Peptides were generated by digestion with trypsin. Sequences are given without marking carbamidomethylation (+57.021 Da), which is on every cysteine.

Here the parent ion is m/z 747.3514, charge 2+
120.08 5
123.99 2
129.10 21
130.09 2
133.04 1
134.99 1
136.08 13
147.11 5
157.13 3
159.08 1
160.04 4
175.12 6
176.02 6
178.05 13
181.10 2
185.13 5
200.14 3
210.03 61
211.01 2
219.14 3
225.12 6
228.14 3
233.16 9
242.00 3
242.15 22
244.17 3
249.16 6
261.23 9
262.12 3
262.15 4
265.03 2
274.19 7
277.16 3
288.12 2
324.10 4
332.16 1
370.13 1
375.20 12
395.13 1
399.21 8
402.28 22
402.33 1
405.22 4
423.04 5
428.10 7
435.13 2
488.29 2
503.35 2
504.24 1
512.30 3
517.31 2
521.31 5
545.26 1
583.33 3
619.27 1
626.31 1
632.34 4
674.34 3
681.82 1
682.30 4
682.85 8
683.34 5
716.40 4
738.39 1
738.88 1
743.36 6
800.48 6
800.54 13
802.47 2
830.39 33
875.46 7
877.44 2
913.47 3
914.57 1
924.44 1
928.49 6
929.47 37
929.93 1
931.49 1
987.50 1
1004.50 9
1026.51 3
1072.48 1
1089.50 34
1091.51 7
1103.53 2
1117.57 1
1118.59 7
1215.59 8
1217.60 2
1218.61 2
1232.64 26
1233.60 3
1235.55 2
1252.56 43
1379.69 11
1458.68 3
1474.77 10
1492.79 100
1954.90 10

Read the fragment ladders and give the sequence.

Precursor neutral mass is 1492.688 Da (m/z 747.3514, charge state 2+).

y-ion series, C-terminus onward, starting at 19.018 (water plus a proton):
y1 175.12: +156.10 = R
y2 262.15: +87.03 = S
y3 399.21: +137.06 = H
y4 512.30: +113.09 = L/I
y5 583.33: +71.03 = A
y6 743.36: +160.03 = C(+57.02)
y7 830.39: +87.03 = S
y8 929.47: +99.08 = V
y9 1089.50: +160.03 = C(+57.02)
y10 1252.56: +163.06 = Y
Last y ion to MH+: 241.14 = a gap that may be L/I + Q (this step gives no order)

In the b series, reading runs from the N-terminus and begins at a proton (1.007):
b2 242.15: +241.14 = a gap that may be L/I + Q (this step gives no order)
b3 405.22: +163.07 = Y

Combined: [gap 241.14]YCVSCALHSR. These steps give only the mass of each gap. Each L may be isoleucine.

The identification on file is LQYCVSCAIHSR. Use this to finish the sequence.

241.14: LQ, 241.143 by calculation
Calculated mass 1492.692 Da; observed 1492.688 Da.

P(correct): 0.99
What each peak is: 133.04: C(cam) immonium; 136.08: Y immonium; 175.12: y1; 225.12: b2-NH3; 242.15: b2; 262.15: y2; 399.21: y3; 405.22: b3; 512.30: y4; 545.26: y9 2+; 583.33: y5; 682.30: y11-NH3 2+; 743.36: y6; 830.39: y7; 929.47: y8; 1072.48: y9-NH3; 1089.50: y9; 1235.55: y10-NH3; 1252.56: y10